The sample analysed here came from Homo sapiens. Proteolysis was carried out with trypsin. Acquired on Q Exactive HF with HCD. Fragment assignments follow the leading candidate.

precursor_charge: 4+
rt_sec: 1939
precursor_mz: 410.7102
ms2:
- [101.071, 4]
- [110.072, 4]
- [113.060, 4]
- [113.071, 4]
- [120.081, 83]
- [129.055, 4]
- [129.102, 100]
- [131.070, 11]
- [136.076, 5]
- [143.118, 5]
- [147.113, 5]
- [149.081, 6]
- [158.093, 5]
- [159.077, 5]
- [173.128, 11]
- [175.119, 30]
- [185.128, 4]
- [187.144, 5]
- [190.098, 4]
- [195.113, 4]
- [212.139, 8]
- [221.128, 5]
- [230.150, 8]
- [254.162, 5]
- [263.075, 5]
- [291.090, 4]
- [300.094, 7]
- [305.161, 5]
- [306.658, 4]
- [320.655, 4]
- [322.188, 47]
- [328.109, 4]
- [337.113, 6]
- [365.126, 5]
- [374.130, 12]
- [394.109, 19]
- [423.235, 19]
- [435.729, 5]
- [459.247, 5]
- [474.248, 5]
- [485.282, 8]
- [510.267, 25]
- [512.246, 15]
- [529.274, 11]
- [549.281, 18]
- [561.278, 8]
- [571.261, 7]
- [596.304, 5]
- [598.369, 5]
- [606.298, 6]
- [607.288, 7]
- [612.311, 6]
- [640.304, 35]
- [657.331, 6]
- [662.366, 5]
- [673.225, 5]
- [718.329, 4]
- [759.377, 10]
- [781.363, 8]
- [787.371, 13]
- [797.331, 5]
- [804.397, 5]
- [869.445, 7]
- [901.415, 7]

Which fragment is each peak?
- y1, 175.119
- y2, 322.188
- y3, 423.235
- y4, 510.267
- b2, 230.150
- b7, 869.445
- y1-17, 158.093
- y2-17, 305.161
- y5-18, 606.298
- y5-17, 607.288
- b2-18, 212.139
- PREE internal, 512.246
- PREEQ internal, 640.304
- PREEQF internal, 787.371
- Imm-Q, 101.071
- Imm-F, 120.081

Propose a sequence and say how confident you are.
TKPREEQFNSTFR
Reliability: high, 98%

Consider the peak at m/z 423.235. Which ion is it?
The peak at m/z 423.235 comes from y3, that is, the last 3 residues (TFR), charge 1+.